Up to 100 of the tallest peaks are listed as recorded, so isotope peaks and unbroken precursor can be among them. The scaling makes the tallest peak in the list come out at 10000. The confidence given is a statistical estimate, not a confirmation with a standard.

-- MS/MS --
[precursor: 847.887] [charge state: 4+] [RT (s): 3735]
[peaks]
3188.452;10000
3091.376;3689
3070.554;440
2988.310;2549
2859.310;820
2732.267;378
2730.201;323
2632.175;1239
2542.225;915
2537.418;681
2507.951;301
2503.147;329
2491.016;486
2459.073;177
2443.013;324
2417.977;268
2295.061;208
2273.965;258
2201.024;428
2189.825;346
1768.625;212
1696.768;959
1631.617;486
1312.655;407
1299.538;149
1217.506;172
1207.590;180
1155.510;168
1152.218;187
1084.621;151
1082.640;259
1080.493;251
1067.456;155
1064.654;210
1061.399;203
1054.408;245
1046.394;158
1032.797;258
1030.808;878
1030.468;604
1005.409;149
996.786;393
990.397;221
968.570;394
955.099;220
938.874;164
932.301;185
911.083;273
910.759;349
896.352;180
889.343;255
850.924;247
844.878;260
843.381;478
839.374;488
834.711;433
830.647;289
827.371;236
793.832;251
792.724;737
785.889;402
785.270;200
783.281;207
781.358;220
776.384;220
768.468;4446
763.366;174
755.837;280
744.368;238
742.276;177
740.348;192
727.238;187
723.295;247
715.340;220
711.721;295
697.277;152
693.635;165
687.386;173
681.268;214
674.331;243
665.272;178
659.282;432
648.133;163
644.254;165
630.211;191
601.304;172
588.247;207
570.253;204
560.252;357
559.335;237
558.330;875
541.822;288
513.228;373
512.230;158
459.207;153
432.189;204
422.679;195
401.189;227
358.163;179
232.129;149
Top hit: AEVTEEVEDGKEEDEEEETENSLPIPASKR [90%]
Modifications: none; Formula: C139H222N36O62; Monoisotopic mass: 3387.5325 Da; Share of listed intensity explained: 50%; Cleavages seen: 12 of 29; Protein: STE20-like serine/threonine-protein kinase (SLK, Q9H2G2); Protein positions: 309-338; Protein's organism: Homo sapiens; Precursor neutral mass: 3387.519 Da
Ions assigned:
459.207	internal EVTE
512.230	b5-18
541.822	y10(2+)
558.330	y5
559.335	y5 iso1
659.282	b6
740.348	b7-18
768.468	y7
785.889	y14(2+)
834.711	y22(3+)
843.381	prec-18(4+)
910.759	y24(3+)
968.570	y9
996.786	y26(3+)
1030.468	y27(3+)
1030.808	y27(3+) iso1
1082.640	y10
1299.538	b12-17
2507.951	b22
2730.201	y24
2859.310	y25
2988.310	y26
3188.452	y28

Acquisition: The sample was obtained from Homo sapiens. The enzyme used for digestion was trypsin. Instrument of acquisition: timsTOF Pro 2.